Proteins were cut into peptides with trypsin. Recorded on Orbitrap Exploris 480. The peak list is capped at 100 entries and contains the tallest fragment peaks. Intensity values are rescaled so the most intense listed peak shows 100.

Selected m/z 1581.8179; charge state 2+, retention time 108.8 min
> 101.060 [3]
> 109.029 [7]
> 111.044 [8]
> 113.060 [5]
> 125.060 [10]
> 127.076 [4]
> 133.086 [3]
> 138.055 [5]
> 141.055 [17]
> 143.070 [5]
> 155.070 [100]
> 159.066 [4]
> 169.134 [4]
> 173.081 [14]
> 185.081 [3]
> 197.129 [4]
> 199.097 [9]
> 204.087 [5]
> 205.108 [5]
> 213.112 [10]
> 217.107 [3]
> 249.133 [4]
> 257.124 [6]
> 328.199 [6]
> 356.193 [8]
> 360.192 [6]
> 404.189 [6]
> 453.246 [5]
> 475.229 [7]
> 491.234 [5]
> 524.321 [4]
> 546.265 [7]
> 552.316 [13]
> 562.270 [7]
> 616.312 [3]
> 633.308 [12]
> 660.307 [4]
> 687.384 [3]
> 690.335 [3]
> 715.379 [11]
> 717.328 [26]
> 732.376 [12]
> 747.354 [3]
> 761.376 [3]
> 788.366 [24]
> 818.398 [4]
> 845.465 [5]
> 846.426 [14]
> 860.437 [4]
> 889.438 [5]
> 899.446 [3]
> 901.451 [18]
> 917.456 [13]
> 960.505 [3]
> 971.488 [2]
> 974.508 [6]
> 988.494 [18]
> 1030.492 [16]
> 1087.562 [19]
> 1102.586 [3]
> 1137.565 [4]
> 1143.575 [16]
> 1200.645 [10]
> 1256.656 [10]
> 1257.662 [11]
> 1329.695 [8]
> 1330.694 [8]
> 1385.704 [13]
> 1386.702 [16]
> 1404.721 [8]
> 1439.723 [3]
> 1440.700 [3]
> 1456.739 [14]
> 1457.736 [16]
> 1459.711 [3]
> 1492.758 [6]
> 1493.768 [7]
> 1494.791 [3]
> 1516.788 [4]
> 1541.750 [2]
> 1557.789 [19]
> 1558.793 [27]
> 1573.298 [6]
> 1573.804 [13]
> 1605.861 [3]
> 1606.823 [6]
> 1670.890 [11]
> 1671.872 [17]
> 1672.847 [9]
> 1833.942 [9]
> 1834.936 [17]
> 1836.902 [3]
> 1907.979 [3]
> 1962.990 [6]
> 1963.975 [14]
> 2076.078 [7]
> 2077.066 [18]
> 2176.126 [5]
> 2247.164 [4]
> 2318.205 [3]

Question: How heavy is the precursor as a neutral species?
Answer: The value is 3161.621 Da, the product of (m/z − 1.00728) and 2.

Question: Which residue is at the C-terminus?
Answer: That is asparagine (N).

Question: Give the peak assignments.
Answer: y3 +RDN (404.189); y4 +A (475.229); y5 +A (546.265); y6 +N (660.307); y7 +G (717.328); y8 +A (788.366); y9 +L (901.451); y10 +E (1030.492); y11 +L (1143.575); y12 +I (1256.656); y13 +E (1385.704); y14 +A (1456.739); y15 +T (1557.789); y17 +YL (1833.942); y18 +E (1962.990); y19 +L (2076.078); b5 (356.193); b6 +P (453.246); b7 +V (552.316); b8 +Y (715.379); b9 +M (846.426); b10 +A (917.456); b11 +A (988.494); b12 +V (1087.562); b13 +L (1200.645); b14 +E (1329.695); b15 +Y (1492.758); b10-H2O (899.446); a5 (328.199); a7 (524.321); a8 (687.384); a11 (960.505); precursor-NH3^2+ (1573.298); int. NAA (257.124); int. PVY (360.192); int. PVYM (491.234); int. PVYMA (562.270); int. PVYMAA (633.308); y12 iso1 (1257.662); b14 iso1 (1330.694); y13 iso1 (1386.702); y14 iso1 (1457.736); b15 iso1 (1493.768); y15 iso1 (1558.793); precursor-NH3^2+ iso1 (1573.804); y17 iso1 (1834.936); y19 iso1 (2077.066)

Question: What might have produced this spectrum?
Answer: VGAGAPVYMAAVLEYLTAEILELAGNAARDN, 99%

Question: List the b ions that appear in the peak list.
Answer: b5, b6, b7, b8, b9, b10, b11, b12, b13, b14 and b15.